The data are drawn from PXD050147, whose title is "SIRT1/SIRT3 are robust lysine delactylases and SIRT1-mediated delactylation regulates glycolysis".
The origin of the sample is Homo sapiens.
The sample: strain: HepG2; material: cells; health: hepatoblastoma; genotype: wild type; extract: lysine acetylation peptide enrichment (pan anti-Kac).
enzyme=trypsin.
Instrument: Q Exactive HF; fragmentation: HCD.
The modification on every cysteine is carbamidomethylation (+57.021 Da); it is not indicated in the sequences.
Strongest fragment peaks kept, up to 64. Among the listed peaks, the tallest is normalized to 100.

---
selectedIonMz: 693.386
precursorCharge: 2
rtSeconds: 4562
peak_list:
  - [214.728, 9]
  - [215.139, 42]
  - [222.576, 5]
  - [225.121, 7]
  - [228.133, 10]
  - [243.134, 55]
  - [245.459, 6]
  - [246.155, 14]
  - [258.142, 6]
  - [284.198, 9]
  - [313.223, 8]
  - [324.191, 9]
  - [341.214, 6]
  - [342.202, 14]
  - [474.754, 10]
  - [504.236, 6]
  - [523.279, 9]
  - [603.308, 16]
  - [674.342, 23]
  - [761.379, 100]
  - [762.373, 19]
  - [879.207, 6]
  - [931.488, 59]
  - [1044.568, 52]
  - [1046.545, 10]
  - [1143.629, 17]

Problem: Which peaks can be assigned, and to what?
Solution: y4 504.236, y5 +V 603.308, y6 +A 674.342, y7 +S 761.379, y8 +K[Acetyl] 931.488, y9 +L 1044.568, y10 +V 1143.629, b2 +EL 243.134, b3 +V 342.202, b2-18 225.121, b3-18 324.191, a2 215.139, internal LK[Acetyl] 284.198

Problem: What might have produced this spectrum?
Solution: ELVLK[Acetyl]SAVEAER, probability 0.99